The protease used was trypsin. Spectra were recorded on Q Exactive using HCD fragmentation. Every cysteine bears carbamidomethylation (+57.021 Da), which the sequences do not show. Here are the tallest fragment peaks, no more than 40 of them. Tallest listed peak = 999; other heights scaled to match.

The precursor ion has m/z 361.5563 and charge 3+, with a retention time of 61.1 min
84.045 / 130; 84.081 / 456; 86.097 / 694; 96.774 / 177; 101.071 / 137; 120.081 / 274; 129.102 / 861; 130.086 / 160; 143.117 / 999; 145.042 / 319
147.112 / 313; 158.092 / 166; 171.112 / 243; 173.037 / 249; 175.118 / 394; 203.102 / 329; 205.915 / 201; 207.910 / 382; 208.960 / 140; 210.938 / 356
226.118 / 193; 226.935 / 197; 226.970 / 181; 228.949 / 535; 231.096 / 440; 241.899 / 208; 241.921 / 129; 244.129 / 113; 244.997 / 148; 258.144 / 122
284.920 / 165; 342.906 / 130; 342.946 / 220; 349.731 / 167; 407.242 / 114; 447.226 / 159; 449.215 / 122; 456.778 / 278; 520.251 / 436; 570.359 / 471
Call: AVVDKPVVQK
Conf.: high, 99%
Formula: C49H87N13O14
Monoisotopic mass: 1081.6495 Da
Mass error: -2.3 ppm
Bond coverage: 5 of 9
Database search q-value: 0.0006
Measured neutral mass: 1081.647 Da
Specificity: one end was not made by the enzyme
Order not shown by the fragments: A1-V2, P6-Q9
Annotation:
| m/z | ion |
|---|---|
| 84.05 | Q-NH3 immonium |
| 84.08 | K-NH3 immonium |
| 101.07 | Q immonium |
| 129.10 | y1-H2O |
| 130.09 | y1-NH3 |
| 143.12 | a2 |
| 147.11 | y1 |
| 171.11 | b2 |
| 258.14 | y2-NH3 |
| 349.73 | y6^2 |
| 407.24 | y7^2 |
| 456.78 | y8^2 |
| 570.36 | y5 |